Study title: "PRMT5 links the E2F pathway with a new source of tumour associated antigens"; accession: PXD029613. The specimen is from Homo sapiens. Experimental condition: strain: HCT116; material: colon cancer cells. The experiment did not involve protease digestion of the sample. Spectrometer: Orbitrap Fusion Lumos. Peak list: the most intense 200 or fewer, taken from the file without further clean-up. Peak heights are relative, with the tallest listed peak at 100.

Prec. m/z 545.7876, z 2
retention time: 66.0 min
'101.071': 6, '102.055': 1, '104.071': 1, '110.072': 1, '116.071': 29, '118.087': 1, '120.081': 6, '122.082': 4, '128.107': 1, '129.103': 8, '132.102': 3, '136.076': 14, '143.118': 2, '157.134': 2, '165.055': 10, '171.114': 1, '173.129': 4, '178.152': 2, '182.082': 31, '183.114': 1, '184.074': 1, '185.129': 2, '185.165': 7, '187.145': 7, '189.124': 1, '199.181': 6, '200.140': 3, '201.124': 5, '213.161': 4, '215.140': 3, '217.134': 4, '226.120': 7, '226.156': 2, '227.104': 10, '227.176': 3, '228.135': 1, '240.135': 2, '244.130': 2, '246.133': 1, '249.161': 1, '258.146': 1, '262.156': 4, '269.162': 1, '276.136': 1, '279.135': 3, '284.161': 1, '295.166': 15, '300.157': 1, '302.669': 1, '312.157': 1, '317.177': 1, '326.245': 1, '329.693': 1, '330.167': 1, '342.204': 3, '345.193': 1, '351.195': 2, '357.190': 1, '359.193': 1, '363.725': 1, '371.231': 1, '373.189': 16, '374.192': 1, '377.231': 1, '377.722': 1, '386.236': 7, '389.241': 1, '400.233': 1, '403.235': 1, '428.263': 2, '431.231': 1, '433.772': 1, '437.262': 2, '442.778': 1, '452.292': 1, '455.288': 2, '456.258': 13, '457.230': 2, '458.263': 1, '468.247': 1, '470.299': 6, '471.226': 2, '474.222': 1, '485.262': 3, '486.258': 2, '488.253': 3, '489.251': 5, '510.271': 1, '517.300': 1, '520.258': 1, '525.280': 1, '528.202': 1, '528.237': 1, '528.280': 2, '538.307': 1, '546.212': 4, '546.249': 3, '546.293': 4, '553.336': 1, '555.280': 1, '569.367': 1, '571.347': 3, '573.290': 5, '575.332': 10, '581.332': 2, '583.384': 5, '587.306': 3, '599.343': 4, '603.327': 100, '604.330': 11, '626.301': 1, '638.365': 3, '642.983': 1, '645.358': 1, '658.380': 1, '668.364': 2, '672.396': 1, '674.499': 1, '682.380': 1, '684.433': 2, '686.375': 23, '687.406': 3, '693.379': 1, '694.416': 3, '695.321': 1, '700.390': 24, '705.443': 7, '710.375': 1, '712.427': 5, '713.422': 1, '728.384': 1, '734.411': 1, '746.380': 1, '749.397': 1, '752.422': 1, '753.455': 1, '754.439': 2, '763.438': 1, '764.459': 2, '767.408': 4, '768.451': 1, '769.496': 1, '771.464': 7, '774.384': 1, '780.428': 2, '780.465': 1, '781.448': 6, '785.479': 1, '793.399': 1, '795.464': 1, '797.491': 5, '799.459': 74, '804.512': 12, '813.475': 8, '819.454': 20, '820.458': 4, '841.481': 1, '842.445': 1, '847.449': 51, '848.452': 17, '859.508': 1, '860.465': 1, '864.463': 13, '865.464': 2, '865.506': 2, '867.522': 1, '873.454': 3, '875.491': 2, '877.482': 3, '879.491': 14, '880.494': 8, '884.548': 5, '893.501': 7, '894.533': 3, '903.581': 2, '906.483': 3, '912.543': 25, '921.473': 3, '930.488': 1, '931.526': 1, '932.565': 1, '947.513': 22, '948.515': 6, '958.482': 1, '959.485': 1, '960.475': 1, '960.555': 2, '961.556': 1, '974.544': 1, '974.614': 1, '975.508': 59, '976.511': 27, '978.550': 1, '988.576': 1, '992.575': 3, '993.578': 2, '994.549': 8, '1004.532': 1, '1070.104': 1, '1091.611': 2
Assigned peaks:
  116.071 y1 +P
  244.130 y2 +Q
  488.253 y4 +PF
  357.190 b3 +REA
  456.258 b4 +V
  603.327 b5 +F
  847.449 b7 +PF
  975.508 b8 +Q
  226.120 y2-H2O
  227.104 y2-NH3
  373.189 y3-H2O
  471.226 y4-NH3
  958.482 b8-NH3
  428.263 a4
  575.332 a5
  819.454 a7
  947.513 a8
  300.157 internal-EAV
  520.258 internal-FPFQ
  101.071 imm Q
  102.055 imm E
  120.081 imm F
  374.192 y3-H2O iso1
  604.330 b5 iso1
  820.458 a7 iso1
  848.452 b7 iso1
  948.515 a8 iso1
  959.485 b8-NH3 iso1
  976.511 b8 iso1
Top candidate: REAVFPFQP [98%]
Elemental formula: C52H75N13O13 | Calculated mass: 1089.5607 Da | Matched intensity: 41% | Backbone bonds with an ion: 5 of 8 | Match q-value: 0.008 | Measured neutral mass: 1089.561 Da | Order not shown by the fragments: R1-A3, P6-F7
Apparently also in the isolation window: VLVDRTIYI/2 at m/z 546.33, with y1 132.102, b2 213.161, y2 295.166, y6 780.428, b7 797.491, y7 879.491, b8 960.555, y8 992.575